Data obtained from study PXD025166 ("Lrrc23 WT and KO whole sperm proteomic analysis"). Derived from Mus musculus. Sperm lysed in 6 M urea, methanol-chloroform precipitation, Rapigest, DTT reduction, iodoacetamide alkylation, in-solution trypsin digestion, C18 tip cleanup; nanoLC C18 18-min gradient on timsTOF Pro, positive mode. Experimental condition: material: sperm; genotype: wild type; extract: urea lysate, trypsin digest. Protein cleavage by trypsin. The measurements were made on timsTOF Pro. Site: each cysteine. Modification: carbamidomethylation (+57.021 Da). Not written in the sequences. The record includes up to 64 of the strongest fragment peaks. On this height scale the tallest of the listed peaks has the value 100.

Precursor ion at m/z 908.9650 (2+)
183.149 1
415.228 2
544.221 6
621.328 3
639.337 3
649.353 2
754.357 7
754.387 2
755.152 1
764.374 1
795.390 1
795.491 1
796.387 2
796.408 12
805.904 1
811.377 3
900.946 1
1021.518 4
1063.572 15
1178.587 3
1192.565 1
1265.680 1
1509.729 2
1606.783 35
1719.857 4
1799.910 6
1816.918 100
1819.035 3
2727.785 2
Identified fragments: 183.149 a2+; 415.228 y4+; 544.221 internal-PTTED; 621.328 b6-H2O+; 639.337 b6+; 754.357 b7+; 795.390 y15-NH3++; 796.408 y7+; 1021.518 b10+; 1063.572 y10+; 1178.587 y11+; 1509.729 y14+; 1606.783 y15+; 1719.857 y16+; 1816.918 precursor+
Possible identities: {"PLPTTEDPGLPFHPNGK": "90%"}
Mods: none; Calculated monoisotopic mass: 1815.9155 Da; Intensity explained: 88%; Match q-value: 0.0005; Source protein: LanC-like protein 2 (Lancl2, Q9JJK2); Location: 52-68; Precursor neutral mass: 1815.915 Da; Termini: one end was not made by the enzyme; Residues whose order the peaks leave open: T4-E6, P8-L10, P11-H13, P14-K17